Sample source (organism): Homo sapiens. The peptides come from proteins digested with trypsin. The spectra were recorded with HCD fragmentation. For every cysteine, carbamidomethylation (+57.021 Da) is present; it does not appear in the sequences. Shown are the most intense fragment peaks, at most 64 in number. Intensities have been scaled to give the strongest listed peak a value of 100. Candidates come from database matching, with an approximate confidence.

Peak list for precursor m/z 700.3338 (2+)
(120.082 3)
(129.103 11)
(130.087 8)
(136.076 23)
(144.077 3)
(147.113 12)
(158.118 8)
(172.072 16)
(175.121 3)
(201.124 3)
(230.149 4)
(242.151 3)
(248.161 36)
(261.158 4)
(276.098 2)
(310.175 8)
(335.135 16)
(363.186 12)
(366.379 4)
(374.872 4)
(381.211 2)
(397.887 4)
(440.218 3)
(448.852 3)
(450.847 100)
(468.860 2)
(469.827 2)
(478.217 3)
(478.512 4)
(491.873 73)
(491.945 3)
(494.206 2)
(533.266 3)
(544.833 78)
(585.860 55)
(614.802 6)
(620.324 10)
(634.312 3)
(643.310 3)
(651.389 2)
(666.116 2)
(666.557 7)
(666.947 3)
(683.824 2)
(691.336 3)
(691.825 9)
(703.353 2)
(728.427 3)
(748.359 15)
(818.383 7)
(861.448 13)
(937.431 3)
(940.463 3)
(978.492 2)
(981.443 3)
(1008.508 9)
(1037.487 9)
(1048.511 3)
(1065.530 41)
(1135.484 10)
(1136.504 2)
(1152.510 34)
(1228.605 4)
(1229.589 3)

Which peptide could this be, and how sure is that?
NGYGFINRN[+0.9840]DTK (confidence 99%)

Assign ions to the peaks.
120.082 is Imm-F, 129.103 is y1-H2O, 130.087 is y1-NH3, 136.076 is Imm-Y, 144.077 is a2, 147.113 is y1, 172.072 is b2, 230.149 is y2-H2O, 248.161 is y2, 261.158 is int. FI, 335.135 is b3, 363.186 is y3, 478.217 is y4, 533.266 is y9²⁺, 614.802 is y10²⁺, 634.312 is y5, 643.310 is y11²⁺, 691.336 is p-H2O²⁺, 691.825 is p-NH3²⁺, 748.359 is y6, 861.448 is y7, 1008.508 is y8, 1037.487 is b9, 1048.511 is y9-NH3, 1065.530 is y9, 1135.484 is b10-NH3, 1152.510 is b10, 1228.605 is y10